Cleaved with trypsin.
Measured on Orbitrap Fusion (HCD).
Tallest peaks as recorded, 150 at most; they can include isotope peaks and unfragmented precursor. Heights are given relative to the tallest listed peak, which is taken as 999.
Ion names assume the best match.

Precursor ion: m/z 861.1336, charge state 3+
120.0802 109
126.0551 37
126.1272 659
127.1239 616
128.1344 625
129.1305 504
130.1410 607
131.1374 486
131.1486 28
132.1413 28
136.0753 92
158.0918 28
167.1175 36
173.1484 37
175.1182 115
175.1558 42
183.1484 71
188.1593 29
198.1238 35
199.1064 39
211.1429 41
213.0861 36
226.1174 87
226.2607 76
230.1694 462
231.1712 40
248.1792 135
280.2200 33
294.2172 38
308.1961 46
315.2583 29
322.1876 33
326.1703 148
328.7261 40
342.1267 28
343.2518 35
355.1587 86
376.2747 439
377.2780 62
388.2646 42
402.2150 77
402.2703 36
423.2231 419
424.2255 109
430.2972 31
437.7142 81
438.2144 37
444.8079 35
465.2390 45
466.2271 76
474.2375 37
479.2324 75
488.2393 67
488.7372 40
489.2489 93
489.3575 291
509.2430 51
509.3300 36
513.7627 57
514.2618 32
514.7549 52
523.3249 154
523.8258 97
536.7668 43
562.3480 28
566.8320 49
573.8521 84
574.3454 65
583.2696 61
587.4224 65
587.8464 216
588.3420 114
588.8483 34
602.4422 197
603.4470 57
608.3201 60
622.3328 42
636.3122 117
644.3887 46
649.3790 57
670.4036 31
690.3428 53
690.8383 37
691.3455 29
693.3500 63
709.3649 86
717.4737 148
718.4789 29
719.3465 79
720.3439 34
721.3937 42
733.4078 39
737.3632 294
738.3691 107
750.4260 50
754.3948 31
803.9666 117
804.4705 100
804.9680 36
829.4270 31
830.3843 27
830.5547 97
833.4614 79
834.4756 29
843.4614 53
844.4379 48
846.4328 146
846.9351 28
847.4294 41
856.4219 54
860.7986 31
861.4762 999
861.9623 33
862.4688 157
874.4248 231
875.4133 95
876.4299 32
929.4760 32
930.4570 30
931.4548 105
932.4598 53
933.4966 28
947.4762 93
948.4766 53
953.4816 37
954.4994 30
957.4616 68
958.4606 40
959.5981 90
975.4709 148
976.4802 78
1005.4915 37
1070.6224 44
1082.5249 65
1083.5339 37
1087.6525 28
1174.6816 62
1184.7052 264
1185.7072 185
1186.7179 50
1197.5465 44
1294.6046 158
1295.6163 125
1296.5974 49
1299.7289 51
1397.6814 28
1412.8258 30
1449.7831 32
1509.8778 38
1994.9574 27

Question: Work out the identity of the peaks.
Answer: 126.1272 reporter ion, 128.1344 reporter ion, 127.1239 reporter ion, 130.1410 reporter ion, 129.1305 reporter ion, 131.1374 reporter ion, 230.1694 cleaved tag, 376.2747 y1, 423.2231 int PPLD, 737.3632 b5, 489.3575 y2, 1184.7052 y8, 874.4248 b6, 602.4422 y3, 1185.7072 y8+i, 975.4709 b7, 326.1703 int PLD, 717.4737 y4, 846.4328 a6, 636.3122 b4, 803.9666 y12²⁺, 120.0802 Imm-F, 424.2255 int PPLD+i, 738.3691 b5+i, 804.4705 y12²⁺+i, 830.5547 y5, 489.2489 b3, 947.4762 a7, 959.5981 y6, 709.3649 a5, 355.1587 int PQE, 437.7142 b6²⁺, 719.3465 b5-H2O, 976.4802 b7+i, 402.2150 b2, 479.2324 b7-H2O²⁺, 957.4616 b7-H2O, 488.2393 b7²⁺, 377.2780 y1+i, 583.2696 int PQELD, 608.3201 a4, 603.4470 y3+i, 856.4219 b6-H2O, 690.3428 b11-H2O²⁺, 948.4766 a7+i, 1299.7289 y9, 1186.7179 y8+2i, 308.1961 int PPL, 1070.6224 y7-NH3, 536.7668 b8²⁺, 847.4294 a6+i, 958.4606 b7-H2O+i, 488.7372 b7²⁺+i, 231.1712 cleaved tag+i, 1509.8778 y11, 690.8383 b11-H2O²⁺+i, 438.2144 b6²⁺+i, 804.9680 y12²⁺+2i, 720.3439 b5-H2O+i, 876.4299 b14²⁺, 1412.8258 y10, 691.3455 b11-H2O²⁺+2i, 718.4789 y4+i, 1397.6814 b11, 132.1413 reporter ion+i, 1087.6525 y7, 131.1486 reporter ion

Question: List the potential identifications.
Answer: {"[+229.1629]-GDSFTHTPPLDPQELDILK[+229.1629]": "99%"}